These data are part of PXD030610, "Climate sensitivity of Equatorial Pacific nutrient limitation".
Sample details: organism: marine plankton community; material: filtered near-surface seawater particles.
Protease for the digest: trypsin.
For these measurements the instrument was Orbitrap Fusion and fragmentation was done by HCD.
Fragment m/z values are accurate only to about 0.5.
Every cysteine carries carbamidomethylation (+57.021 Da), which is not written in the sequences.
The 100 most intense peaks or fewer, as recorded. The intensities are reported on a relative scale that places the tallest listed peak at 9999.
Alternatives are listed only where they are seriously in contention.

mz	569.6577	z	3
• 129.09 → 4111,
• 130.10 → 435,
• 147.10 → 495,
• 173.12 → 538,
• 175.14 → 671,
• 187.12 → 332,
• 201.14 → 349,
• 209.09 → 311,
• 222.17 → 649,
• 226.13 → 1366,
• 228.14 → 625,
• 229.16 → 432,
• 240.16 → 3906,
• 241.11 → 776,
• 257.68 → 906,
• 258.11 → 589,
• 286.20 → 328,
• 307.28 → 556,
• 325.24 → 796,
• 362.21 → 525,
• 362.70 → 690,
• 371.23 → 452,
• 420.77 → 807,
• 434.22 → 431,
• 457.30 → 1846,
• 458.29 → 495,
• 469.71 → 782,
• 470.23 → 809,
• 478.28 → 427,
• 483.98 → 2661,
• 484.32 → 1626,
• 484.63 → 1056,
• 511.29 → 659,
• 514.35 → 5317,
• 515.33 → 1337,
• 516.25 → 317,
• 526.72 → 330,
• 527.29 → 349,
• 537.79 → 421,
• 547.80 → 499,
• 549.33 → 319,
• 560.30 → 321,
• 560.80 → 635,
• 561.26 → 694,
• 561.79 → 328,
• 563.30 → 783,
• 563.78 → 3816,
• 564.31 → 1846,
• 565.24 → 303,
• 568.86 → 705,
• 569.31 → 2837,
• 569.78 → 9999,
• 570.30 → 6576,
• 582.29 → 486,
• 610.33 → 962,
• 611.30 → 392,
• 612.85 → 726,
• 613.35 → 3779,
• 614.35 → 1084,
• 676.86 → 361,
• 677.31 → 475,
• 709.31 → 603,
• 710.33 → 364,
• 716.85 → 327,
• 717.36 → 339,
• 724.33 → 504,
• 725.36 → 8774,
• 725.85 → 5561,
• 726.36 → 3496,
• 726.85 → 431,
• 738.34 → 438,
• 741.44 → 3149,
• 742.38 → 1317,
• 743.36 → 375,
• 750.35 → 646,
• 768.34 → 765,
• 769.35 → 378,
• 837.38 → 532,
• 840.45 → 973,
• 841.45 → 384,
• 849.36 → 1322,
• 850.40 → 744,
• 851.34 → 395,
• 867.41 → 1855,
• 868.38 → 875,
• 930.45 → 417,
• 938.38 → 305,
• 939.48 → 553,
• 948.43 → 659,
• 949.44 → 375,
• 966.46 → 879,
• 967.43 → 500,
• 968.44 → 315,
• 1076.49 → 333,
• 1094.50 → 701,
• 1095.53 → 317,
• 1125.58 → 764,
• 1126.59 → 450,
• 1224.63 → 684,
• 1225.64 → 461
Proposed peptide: EKPQVGEVVQVGPGKR (very high, 99%)
Formula: C74H127N23O23; Precursor mass error: +2.2 ppm; Bond coverage: 11 of 15; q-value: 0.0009; Observed mass: 1705.951 Da; Stretches of unproven order: E1-K2, G6-E7, P13-K15
Peak assignments: y(1) at 175.14; y(4) at 457.30; y(5) at 514.35; y(5)++ at 257.68; y(6) at 613.35; y(7) at 741.44; y(7)++ at 371.23; y(8) at 840.45; y(8)++ at 420.77; y(9) at 939.48; y(9)++ at 470.23; y(11) at 1125.58; y(11)++ at 563.30; y(12) at 1224.63; y(12)++ at 612.85; y(13)++ at 676.86; y(14)++ at 725.36; b(2) at 258.11; b(5) at 582.29; b(7) at 768.34; b(8) at 867.41; b(8)++ at 434.22; b(9) at 966.46; b(10) at 1094.50; b(10)++ at 547.80; y(2)-NH3 at 286.20; b(2)-H2O at 240.16; b(5)-H2O at 564.31; b(7)-H2O at 750.35; b(8)-H2O at 849.36; b(9)++ or y(14)+++ at 483.98; y(4) 13C at 458.29; y(5) 13C at 515.33; b(5)-H2O 13C at 565.24; y(6) 13C at 614.35; y(7) 13C at 742.38; b(7) 13C at 769.35; y(8) 13C at 841.45; b(8) 13C at 868.38; b(9) 13C at 967.43; b(10) 13C at 1095.53; y(11) 13C at 1126.59; y(12) 13C at 1225.64